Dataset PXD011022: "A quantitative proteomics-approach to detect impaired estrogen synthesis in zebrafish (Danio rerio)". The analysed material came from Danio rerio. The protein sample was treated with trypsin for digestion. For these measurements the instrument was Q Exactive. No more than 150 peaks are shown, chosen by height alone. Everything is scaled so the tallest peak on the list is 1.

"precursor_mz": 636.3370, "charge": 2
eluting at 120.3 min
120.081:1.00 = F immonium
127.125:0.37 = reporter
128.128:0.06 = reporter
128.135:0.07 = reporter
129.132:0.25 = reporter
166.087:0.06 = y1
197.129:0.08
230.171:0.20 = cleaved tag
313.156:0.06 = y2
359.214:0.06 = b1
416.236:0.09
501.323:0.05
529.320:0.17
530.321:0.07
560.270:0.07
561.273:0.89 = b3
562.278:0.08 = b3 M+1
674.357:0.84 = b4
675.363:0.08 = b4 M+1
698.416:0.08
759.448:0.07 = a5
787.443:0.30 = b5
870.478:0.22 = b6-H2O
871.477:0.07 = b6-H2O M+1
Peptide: (tmt)-ESDLLTAFF (99%)
Modified residues: a TMT 6/10/11-plex tag on the N-terminus
Formula: C57[13C]4H91N10[15N]O18
Precursor error: -4.2 ppm
Bonds covered: 6 of 8
Organism: Danio rerio